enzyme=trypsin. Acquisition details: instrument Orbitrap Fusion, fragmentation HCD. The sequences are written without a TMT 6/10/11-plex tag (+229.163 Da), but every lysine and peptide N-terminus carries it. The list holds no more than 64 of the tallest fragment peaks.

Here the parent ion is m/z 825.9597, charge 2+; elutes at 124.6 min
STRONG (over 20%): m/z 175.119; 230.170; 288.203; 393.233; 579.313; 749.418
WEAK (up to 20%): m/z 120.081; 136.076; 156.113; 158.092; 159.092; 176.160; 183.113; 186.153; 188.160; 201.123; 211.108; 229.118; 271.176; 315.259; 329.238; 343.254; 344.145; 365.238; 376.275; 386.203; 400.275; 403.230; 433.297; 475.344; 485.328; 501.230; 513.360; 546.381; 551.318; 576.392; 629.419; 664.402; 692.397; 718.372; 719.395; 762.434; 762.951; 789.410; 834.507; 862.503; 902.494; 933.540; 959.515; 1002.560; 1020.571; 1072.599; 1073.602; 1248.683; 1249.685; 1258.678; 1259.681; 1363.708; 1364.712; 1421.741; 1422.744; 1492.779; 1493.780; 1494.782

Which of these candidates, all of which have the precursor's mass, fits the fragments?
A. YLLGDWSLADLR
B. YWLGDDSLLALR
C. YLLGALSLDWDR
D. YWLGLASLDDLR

Option: D; peptide: YWLGLASLDDLR. Matched fragment ions of the b and y series: 7 for A, 11 for B, 3 for C and 18 for D.

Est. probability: 99%
What each peak is: 136.076 imm. Y, 158.092 y1-NH3+, 159.092 imm. W, 175.119 y1+, 183.113 int. SL-H2O, 201.123 int. SL, 229.118 int. LD, 230.170 cleaved tag, 271.176 y2-NH3+, 288.203 y2+, 344.145 int. LDD, 365.238 a1+, 386.203 y3-NH3+, 393.233 b1+, 403.230 y3+, 501.230 y4-NH3+, 551.318 a2+, 579.313 b2+, 664.402 a3+, 692.397 b3+, 718.372 y6+, 749.418 b4+, 789.410 y7+, 834.507 a5+, 862.503 b5+, 902.494 y8+, 933.540 b6+, 959.515 y9+, 1002.560 b7-H2O+, 1020.571 b7+, 1072.599 y10+, 1073.602 y10+ iso1, 1248.683 b9+, 1249.685 b9+ iso1, 1258.678 y11+, 1259.681 y11+ iso1, 1363.708 b10+, 1364.712 b10+ iso1